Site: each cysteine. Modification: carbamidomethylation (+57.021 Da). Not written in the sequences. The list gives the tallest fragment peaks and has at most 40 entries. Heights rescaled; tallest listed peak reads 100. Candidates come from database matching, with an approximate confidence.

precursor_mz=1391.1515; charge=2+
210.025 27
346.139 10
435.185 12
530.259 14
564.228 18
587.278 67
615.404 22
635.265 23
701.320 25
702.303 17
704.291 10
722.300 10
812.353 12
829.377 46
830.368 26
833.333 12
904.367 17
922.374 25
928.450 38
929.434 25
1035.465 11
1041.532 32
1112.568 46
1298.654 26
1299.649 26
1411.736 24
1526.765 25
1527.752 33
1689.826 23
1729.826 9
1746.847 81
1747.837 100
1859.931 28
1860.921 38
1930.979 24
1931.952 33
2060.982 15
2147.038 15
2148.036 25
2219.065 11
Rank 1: DTFAEASEALGYDLWALVQNGPEER (confidence 99%)
Modified residues: none
Formula: C123H181N31O43
Error: -1.6 ppm
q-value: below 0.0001
Protein: Malonyl CoA-acyl carrier protein transacylase (fabD, G3XCZ6)
Species: Pseudomonas aeruginosa
Measured neutral mass: 2780.288 Da
Order taken from the database: D1-A4, P22-R25
Fragment ions: 346.139 b3-H2O | 435.185 b4 | 530.259 y4 | 564.228 b5 | 587.278 y5 | 635.265 b6 | 701.320 y6 | 704.291 b7-H2O | 722.300 b7 | 812.353 y7-NH3 | 829.377 y7 | 833.333 b8-H2O | 904.367 b9-H2O | 922.374 b9 | 928.450 y8 | 1035.465 b10 | 1041.532 y9 | 1112.568 y10 | 1298.654 y11 | 1299.649 y11 isotope | 1411.736 y12 | 1526.765 y13 | 1689.826 y14 | 1729.826 y15-NH3 | 1746.847 y15 | 1747.837 y15 isotope | 1859.931 y16 | 1860.921 y16 isotope | 1930.979 y17 | 2147.038 y19 | 2148.036 y19 isotope

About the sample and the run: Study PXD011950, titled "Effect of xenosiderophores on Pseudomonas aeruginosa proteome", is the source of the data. Sample origin: Pseudomonas aeruginosa PAO1. The sample: strain: PAO1; material: cell lysate; medium: iron-starvation medium. Enzyme: trypsin. Spectrometer: Q Exactive.